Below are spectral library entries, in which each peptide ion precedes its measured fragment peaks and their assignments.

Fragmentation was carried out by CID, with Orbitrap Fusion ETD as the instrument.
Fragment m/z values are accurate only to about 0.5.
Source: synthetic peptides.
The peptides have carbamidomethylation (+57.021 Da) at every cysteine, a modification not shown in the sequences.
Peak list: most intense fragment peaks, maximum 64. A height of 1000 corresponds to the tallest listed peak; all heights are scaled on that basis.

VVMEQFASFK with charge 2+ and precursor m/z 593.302
171.17(34) a2
187.07(34)
199.09(121) b2
215.11(50)
285.10(44)
294.10(36) y2
328.12(39)
330.16(36) b3
381.12(211) y3
382.18(24) y3 isotope
389.12(62)
452.13(93) y4
459.18(62) b4
480.22(46)
485.88(390)
486.88(41)
494.39(455) y8++
498.23(52)
518.21(26)
528.02(24)
542.22(26)
543.92(61)
556.39(23)
559.25(104) a5
560.40(45)
561.27(28)
562.09(28)
564.93(125)
565.73(31)
569.27(30) b5-H2O
571.05(28)
575.30(89)
576.37(40)
581.44(26)
584.05(314) precursor-H2O++
584.81(160)
599.27(65) y5
608.30(33)
626.30(44)
670.24(25)
687.29(66)
688.30(32)
727.28(117) y6
728.42(25) y6 isotope
734.34(66) b6
796.33(49)
800.37(25)
805.28(173) b7
806.33(30) b7 isotope
856.33(223) y7
857.38(204)
858.39(81)
892.35(40) b8
909.35(33)
910.47(31)
959.49(24)
970.47(107)
971.49(37)
987.36(1000) y8
988.35(243) y8 isotope
1021.48(27) b9-H2O
1038.52(27)
1039.38(59) b9
1086.41(28) y9
Chance of being right: 99%